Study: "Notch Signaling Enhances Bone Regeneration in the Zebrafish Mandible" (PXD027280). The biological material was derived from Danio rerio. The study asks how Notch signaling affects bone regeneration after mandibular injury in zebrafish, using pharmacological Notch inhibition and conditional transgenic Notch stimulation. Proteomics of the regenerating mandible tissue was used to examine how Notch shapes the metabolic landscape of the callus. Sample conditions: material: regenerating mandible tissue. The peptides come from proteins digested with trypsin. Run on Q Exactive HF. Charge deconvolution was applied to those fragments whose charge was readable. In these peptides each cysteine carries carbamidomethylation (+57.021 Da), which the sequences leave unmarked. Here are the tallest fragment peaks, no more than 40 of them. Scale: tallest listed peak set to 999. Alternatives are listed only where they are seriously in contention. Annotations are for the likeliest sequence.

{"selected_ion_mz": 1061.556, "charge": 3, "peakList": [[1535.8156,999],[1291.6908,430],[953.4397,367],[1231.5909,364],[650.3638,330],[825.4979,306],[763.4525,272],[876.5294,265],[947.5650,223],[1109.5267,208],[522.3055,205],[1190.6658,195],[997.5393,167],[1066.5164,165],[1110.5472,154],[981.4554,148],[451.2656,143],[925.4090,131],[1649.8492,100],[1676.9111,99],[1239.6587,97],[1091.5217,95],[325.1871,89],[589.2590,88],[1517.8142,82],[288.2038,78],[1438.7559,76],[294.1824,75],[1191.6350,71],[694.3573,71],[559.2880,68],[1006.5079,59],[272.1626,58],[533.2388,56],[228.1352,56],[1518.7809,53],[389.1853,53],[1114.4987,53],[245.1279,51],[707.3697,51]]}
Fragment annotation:
m/z 288.2038: y2 +LR
m/z 451.2656: y3 +Y
m/z 522.3055: y4 +A
m/z 650.3638: y5 +Q
m/z 763.4525: y6 +L
m/z 876.5294: y7 +L
m/z 947.5650: y8 +A
m/z 1190.6658: y10 +QD
m/z 1291.6908: y11 +T
m/z 1438.7559: y12 +F
m/z 1535.8156: y13 +P
m/z 1649.8492: y14 +N
m/z 272.1626: b3 +SAI
m/z 981.4554: b9
m/z 1109.5267: b10 +Q
m/z 1517.8142: y13-H2O
m/z 1518.7809: y13-NH3
m/z 559.2880: b6-H2O
m/z 1091.5217: b10-H2O
m/z 245.1279: int PF
m/z 533.2388: int FQEQ
m/z 589.2590: int PFTQD
Likeliest peptide: SAIGTFFQEQPLLTNPFTQDALLQAYLR
Estimated confidence: very high
Alternatives: none in contention
Mods: none
Formula: C147H224N36O43
Monoisotopic mass: 3181.6448 Da
Matched intensity: 64%
Cleavages seen: 15 of 27
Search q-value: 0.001
Taxon: Danio rerio
Precursor neutral mass: 3181.646 Da